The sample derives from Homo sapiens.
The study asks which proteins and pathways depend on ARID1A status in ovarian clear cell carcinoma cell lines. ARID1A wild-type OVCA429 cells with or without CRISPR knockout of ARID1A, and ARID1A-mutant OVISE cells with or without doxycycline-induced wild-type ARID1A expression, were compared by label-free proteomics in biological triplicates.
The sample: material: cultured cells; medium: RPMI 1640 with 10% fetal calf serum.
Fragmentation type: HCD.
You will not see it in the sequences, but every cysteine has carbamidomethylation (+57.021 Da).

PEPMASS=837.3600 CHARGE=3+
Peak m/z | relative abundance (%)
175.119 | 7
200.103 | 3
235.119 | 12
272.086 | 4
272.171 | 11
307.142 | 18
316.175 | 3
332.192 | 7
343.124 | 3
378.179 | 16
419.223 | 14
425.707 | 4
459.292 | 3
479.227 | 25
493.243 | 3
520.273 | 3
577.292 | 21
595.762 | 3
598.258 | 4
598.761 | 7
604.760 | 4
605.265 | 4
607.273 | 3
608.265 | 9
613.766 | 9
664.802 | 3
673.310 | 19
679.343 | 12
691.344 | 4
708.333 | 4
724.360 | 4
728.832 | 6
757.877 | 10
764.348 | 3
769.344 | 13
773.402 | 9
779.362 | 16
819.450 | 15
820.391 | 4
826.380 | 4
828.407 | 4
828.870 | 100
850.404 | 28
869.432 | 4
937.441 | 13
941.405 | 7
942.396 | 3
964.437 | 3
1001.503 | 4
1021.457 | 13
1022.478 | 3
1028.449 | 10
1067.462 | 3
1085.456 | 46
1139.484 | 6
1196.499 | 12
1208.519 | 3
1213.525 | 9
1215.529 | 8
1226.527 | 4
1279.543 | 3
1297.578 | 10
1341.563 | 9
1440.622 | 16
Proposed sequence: KGGSYSQAASSDSAQGSDM[+15.9949]SLTACK, probability 0.99
PTMs: oxidation on M19; Error: -4.6 ppm; Precursor neutral mass: 2509.058 Da; Order not shown by the fragments: K1-Y5, S6-Q7, S11-D12, S20-L21, C24-K25
Matched peaks:
int(QA) 200.103
y2 307.142
y3 378.179
b9^2 425.707
y4 479.227
b5 493.243
y11-18^2 598.258
y11-17^2 598.761
b13-18^2 604.760
b13-17^2 605.265
y11^2 607.273
b13^2 613.766
y6 679.343
b7 708.333
b8 779.362
y7 826.380
b9 850.404
b10 937.441
y8 941.405
y9-64 964.437
y10-64 1021.457
y9 1028.449
y10-18 1067.462
y10 1085.456
b12 1139.484
y11-17 1196.499
b13-18 1208.519
y11 1213.525
b13 1226.527
b14-18 1279.543
b14 1297.578